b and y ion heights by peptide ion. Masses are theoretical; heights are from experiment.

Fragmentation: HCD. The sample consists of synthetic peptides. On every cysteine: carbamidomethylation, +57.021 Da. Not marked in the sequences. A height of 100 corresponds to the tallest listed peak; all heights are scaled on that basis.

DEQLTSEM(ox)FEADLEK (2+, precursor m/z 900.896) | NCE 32
147.113: 10 = y1
245.077: 53 = b2
276.155: 11 = y2
373.135: 100 = b3
389.239: 17 = y3
486.219: 17 = b4
504.266: 23 = y4
575.304: 32 = y5
587.267: 10 = b5
607.766: 1 = y10^2
674.299: 1 = b6
704.346: 18 = y6
851.415: 20 = y7
998.450: 14 = y8
1127.493: 14 = y9
1214.525: 40 = y10
1315.572: 45 = y11
1428.656: 13 = y12

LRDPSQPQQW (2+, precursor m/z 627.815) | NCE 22
205.097: 10 = y1
270.192: 5 = b2
333.156: 17 = y2
385.219: 4 = b3
461.214: 1 = y3
461.741: 7 = b8^2
525.770: 34 = b9^2
558.267: 63 = y4
569.304: 6 = b5
686.326: 3 = y5
697.363: 100 = b6
794.416: 2 = b7
870.410: 3 = y7
922.474: 31 = b8
985.437: 6 = y8
1050.533: 17 = b9

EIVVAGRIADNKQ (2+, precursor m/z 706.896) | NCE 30
147.076: 51 = y1
243.134: 100 = b2
275.171: 20 = y2
342.202: 64 = b3
389.214: 37 = y3
441.271: 16 = b4
486.765: 5 = y9^2
504.241: 8 = y4
512.308: 6 = b5
512.793: 3 = b10^2
536.299: 22 = y10^2
575.278: 8 = y5
585.833: 41 = y11^2
633.862: 8 = b12^2
642.375: 9 = y12^2
688.362: 4 = y6
725.430: 8 = b7
838.515: 8 = b8
844.464: 3 = y7
901.485: 37 = y8
909.552: 19 = b9
972.522: 58 = y9
1024.579: 73 = b10
1071.591: 57 = y10
1138.621: 20 = b11
1170.659: 35 = y11
1266.716: 22 = b12

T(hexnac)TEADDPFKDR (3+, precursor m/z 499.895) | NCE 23
175.119: 14 = y1
290.146: 8 = y2
331.685: 18 = y5^2
389.198: 8 = y6^2
418.241: 3 = y3
446.712: 3 = y7^2
482.230: 34 = y8^2
546.751: 100 = y9^2
597.275: 35 = y10^2
662.362: 73 = y5
777.389: 25 = y6
892.416: 21 = y7
963.453: 27 = y8
1092.496: 31 = y9

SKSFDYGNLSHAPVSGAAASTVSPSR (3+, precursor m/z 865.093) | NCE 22
643.839: 33 = y14^2
654.304: 100 = b12^2
895.429: 33 = b18^2
930.947: 33 = b19^2
1189.572: 33 = y24^2
1286.670: 33 = y14